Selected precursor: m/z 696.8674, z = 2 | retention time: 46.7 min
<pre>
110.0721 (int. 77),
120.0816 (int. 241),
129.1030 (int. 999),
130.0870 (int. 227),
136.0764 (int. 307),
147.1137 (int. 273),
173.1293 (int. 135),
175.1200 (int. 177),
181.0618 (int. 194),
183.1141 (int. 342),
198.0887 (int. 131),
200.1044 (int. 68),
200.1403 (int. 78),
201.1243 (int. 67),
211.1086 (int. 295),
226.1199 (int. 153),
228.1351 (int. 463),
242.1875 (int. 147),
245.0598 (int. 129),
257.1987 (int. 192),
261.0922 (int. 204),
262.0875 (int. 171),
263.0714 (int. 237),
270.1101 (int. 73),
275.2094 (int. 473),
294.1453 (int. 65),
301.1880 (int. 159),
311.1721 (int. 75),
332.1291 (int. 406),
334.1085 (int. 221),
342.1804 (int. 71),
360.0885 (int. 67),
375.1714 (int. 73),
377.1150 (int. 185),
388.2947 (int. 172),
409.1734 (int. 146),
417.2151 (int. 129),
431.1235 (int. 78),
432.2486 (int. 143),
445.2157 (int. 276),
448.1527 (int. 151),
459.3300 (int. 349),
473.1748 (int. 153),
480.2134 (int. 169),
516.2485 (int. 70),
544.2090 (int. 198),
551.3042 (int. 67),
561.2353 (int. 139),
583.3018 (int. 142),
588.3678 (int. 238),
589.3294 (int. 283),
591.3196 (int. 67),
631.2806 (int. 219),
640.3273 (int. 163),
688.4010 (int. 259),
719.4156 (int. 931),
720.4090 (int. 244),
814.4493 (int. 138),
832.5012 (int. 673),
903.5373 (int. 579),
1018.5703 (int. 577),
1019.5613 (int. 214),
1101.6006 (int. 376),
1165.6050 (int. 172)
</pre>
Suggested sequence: LNM[Oxidation]DAIMEAIKK [0.99]
Formula: C59H105N15O19S2
Precursor mass error: +3.6 ppm
Intensity explained: 69%
Backbone bonds with an ion: 11 of 11
Protein: Propionyl-CoA carboxylase alpha chain, mitochondrial (PCCA, P05165)
Taxon: Homo sapiens
Precursor neutral mass: 1391.720 Da
Residues whose order the peaks leave open: none
Peak labels: 129.1030: y1-H2O | 130.0870: y1-NH3 | 147.1137: y1 | 200.1403: a2 | 211.1086: b2-NH3 | 228.1351: b2 | 242.1875: internal IK | 257.1987: y2-H2O | 261.0922: internal ME | 262.0875: internal NM[Oxidation] | 263.0714: internal M[Oxidation]D | 275.2094: y2 | 311.1721: b3-CH4SO | 332.1291: internal MEA | 334.1085: internal M[Oxidation]DA | 375.1714: b3 | 377.1150: internal NM[Oxidation]D | 388.2947: y3 | 445.2157: internal AIME | 448.1527: internal NM[Oxidation]DA | 459.3300: y4 | 473.1748: b4-NH3 | 544.2090: b5-NH3 | 551.3042: y10-CH4SO++ | 561.2353: b5 | 583.3018: y10++ | 588.3678: y5 | 640.3273: y11++ | 719.4156: y6 | 832.5012: y7 | 903.5373: y8 | 1018.5703: y9 | 1101.6006: y10-CH4SO | 1165.6050: y10

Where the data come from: In terms of species, the sample is from Homo sapiens. Acquired with HCD fragmentation.